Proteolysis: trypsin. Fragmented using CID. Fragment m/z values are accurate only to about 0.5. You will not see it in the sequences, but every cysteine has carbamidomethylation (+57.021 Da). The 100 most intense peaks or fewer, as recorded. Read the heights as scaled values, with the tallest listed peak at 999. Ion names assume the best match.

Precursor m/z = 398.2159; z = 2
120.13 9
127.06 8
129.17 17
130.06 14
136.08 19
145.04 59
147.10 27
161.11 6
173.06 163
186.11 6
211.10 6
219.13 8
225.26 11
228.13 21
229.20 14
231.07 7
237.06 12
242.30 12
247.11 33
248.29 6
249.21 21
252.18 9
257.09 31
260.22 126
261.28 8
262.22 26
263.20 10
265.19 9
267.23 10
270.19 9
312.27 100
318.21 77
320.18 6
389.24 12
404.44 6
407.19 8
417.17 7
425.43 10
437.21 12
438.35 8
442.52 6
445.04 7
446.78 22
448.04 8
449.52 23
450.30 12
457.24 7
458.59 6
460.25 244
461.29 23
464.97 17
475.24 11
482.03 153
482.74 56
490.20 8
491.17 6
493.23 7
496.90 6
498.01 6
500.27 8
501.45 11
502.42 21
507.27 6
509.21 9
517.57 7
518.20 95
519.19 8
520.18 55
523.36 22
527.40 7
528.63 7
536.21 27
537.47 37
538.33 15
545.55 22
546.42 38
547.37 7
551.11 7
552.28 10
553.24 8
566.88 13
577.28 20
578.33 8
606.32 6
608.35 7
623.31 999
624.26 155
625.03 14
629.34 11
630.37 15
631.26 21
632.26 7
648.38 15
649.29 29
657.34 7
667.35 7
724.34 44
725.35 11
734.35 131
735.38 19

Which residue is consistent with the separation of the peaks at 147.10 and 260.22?
The residue mass of leucine or isoleucine (L/I) is 113.08, which matches the gap of 113.12.

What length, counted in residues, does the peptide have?
It has 7 residues.

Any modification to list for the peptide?
No modifications to list.

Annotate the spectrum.
147.10 y1, 260.22 y2, 460.25 y4, 623.31 y5, 312.27 y5 2+, 724.34 y6, 173.06 b2, 536.21 b5, 649.29 b6, 318.21 b3-H2O, 518.20 b5-H2O, 631.26 b6-H2O, 145.04 a2, 461.29 y4 M+1, 519.19 b5-H2O M+1, 624.26 y5 M+1, 632.26 b6-H2O M+1, 725.35 y6 M+1

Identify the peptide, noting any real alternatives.
ATYAELK, secure, 99%

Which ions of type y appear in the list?
y1, y2, y4, y5 and y6.